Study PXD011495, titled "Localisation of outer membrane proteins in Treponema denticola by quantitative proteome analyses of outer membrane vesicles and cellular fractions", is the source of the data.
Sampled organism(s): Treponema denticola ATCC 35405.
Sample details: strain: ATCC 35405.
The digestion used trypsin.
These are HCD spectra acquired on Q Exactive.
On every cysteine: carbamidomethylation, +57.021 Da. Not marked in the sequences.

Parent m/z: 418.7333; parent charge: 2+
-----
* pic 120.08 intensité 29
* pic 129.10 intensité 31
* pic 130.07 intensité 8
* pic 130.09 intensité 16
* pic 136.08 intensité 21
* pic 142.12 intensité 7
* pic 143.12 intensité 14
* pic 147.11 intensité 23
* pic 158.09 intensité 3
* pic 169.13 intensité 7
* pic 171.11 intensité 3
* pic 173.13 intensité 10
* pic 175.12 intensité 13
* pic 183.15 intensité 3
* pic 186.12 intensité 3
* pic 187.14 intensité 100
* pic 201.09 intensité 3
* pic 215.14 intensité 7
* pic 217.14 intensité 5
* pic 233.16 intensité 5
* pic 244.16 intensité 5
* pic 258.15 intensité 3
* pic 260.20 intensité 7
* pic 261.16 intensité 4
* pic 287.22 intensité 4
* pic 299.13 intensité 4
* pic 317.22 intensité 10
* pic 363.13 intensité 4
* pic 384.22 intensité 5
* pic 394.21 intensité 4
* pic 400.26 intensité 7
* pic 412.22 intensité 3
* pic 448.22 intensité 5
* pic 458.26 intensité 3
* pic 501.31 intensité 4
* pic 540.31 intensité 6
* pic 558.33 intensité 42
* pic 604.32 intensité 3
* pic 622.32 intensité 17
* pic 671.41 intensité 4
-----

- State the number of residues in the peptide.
  8 residues long.

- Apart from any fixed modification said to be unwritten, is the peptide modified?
  Yes. Modification list: oxidation on M5.

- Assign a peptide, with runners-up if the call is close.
  1) TLGTM(ox)GLK - 98%

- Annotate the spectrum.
  m/z 129.10: y1-H2O
m/z 130.09: y1-NH3
m/z 147.11: y1
m/z 187.14: a2
m/z 215.14: b2
m/z 260.20: y2
m/z 317.22: y3
m/z 363.13: internal GTM(ox)G
m/z 400.26: y4-CH4SO
m/z 501.31: y5-CH4SO
m/z 558.33: y6-CH4SO
m/z 604.32: y6-H2O
m/z 622.32: y6
m/z 671.41: y7-CH4SO